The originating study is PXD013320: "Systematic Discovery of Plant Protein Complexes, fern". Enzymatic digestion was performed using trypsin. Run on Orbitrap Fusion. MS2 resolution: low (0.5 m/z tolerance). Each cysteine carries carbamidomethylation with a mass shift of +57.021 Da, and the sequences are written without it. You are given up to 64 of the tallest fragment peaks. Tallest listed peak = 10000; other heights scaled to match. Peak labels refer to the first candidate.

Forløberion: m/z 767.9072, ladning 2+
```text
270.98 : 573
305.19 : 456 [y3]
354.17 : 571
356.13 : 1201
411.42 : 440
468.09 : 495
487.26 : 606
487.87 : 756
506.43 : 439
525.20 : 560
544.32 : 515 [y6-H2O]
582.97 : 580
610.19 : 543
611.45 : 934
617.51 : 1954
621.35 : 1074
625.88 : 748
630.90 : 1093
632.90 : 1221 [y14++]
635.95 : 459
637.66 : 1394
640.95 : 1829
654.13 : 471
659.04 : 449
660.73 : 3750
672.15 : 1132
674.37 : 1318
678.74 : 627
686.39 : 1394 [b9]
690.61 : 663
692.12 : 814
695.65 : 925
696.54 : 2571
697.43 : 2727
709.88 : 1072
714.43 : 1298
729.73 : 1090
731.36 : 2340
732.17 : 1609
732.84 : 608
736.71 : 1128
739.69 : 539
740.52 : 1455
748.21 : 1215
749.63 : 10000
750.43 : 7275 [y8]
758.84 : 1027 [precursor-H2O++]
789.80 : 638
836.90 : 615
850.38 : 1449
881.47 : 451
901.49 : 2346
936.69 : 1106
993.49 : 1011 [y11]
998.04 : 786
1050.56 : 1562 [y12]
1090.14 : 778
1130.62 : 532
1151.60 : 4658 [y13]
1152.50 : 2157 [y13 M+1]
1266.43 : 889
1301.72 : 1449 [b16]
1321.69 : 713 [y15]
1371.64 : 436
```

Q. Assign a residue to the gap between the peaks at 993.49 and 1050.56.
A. Taking the difference yields 57.07, in agreement with glycine (G), residue mass 57.02.

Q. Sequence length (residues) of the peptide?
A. It contains 18 residues.

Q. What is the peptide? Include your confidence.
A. AAAGITGGSVSTASVASK
Confidence: 99%